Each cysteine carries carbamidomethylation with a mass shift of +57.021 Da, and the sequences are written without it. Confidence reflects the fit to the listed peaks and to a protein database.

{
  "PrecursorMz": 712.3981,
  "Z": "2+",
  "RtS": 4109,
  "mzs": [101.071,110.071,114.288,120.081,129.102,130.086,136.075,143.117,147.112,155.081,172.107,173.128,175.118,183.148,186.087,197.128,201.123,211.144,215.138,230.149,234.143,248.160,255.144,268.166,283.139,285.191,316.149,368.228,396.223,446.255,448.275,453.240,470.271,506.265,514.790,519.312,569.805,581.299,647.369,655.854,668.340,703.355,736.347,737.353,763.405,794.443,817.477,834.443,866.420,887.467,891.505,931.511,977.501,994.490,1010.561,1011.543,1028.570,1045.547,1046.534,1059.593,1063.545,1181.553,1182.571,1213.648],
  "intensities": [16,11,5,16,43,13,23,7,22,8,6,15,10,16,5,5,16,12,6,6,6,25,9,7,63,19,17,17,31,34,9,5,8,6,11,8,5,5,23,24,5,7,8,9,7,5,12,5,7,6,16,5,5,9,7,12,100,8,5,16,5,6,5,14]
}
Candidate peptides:
1. LPGQPNGLGAASITK (99%)
Formula: C62H106N18O20 | Share of listed intensity explained: 65% | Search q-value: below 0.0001 | Neutral mass: 1422.782 Da | Residues whose order the peaks leave open: G7-L8
Labelled peaks:
* 147.112 = y1
* 248.160 = y2
* 448.275 = y4
* 519.312 = y5
* 647.369 = y7
* 817.477 = y9
* 931.511 = y10
* 1028.570 = y11
* 514.790 = y11++
* 1213.648 = y13
* 655.854 = y14++
* 211.144 = b2
* 268.166 = b3
* 396.223 = b4
* 834.443 = b9
* 1063.545 = b12
* 129.102 = y1-H2O
* 130.086 = y1-NH3
* 230.149 = y2-H2O
* 1010.561 = y11-H2O
* 1011.543 = y11-NH3
* 887.467 = b10-H2O
* 1045.547 = b12-H2O
* 183.148 = a2
* 368.228 = a4
* 155.081 = int. PG
* 173.128 = int. SI-CO
* 186.087 = int. GQ
* 197.128 = int. IT-H2O
* 201.123 = int. SI
* 215.138 = int. IT
* 283.139 = int. PGQ
* 101.071 = immonium Q

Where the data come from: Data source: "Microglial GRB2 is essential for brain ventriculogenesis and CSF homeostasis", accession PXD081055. In terms of species, the sample is from Mus musculus. Sample conditions: material: whole brain; genotype: microglia-specific Grb2 knockout (Cx3cr1-Cre Grb2 fl/fl); health: hydrocephalus. Proteins were proteolysed with trypsin. Mass spectrometer: Q Exactive Plus. Fragmentation method: HCD.